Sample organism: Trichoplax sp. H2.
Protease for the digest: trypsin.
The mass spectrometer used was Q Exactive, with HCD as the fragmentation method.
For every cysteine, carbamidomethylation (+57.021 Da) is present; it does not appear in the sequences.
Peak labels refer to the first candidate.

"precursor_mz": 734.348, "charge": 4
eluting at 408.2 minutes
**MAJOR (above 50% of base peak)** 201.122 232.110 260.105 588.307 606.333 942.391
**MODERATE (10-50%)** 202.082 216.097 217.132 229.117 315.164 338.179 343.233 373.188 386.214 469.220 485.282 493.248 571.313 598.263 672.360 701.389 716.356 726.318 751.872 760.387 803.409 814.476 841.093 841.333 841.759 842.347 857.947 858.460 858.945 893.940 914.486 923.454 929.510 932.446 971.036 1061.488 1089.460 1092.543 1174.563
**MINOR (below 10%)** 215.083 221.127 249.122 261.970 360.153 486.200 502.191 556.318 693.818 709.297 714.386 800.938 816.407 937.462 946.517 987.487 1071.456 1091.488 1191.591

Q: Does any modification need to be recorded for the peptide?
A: The answer is no.

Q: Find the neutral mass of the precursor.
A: M = (m/z − 1.00728) × 4 = 2933.363 Da.

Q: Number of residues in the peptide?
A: Its length is 24 residues.

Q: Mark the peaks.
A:
y7	942.391
b2	201.122
y8	1089.460
y5	726.318
y6	841.333
b6	672.360
y4	598.263
b10	1174.563
y3	469.220
b7	803.409
b9	1061.488
y2	338.179
b8	932.446
b13 2+	751.872
b16 2+	923.454
b5	571.313
b12 2+	716.356
y5-NH3	709.297
y8-H2O	1071.456

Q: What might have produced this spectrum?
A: SLRDVTMEELKEAQSQFTDQEMYR
Probability: 99%

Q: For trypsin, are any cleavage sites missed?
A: Yes: after R3 and K11 (2 in all).

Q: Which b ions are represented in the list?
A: b2, b5, b6, b7, b8, b9, b10, b12, b13 and b16.

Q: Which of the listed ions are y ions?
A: y2, y3, y4, y5, y6, y7 and y8.